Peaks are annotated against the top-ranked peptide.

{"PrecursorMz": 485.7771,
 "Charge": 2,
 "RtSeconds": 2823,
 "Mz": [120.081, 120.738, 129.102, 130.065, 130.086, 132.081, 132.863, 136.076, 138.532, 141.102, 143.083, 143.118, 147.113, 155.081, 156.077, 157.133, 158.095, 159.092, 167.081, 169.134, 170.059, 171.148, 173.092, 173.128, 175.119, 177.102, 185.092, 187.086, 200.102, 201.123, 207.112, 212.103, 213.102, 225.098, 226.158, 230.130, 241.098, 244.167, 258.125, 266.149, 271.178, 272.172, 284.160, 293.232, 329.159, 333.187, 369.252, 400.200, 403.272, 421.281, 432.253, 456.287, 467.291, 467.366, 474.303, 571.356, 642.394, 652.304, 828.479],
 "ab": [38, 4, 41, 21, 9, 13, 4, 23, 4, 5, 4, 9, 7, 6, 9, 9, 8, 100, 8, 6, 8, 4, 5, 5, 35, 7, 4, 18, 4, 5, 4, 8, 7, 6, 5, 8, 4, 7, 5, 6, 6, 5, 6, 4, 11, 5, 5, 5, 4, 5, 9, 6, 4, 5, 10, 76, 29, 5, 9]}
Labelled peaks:
175.119,y1
474.303,y4
571.356,y5
642.394,y6
828.479,y7
143.083,b2
329.159,b3
400.200,b4
158.095,y1-NH3
271.178,y2-NH3
456.287,y4-H2O
167.081,PS-H2O internal
185.092,PS internal
230.130,AW-CO internal
258.125,AW internal
266.149,PSV-H2O internal
284.160,PSV internal
159.092,immonium W
Call: AAWAPSVIR
Estimated probability: 0.98
Elemental formula: C45H71N13O11 | Share of listed intensity explained: 49% | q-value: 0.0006 | Precursor neutral mass: 969.540 Da | Stretches of unproven order: S6-I8

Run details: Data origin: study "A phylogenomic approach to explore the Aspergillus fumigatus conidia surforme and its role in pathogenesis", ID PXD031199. The sample: material: conidial surface peptides (trypsin shaving); medium: potato dextrose agar. Proteolysis: trypsin. MS/MS acquired on Q Exactive HF.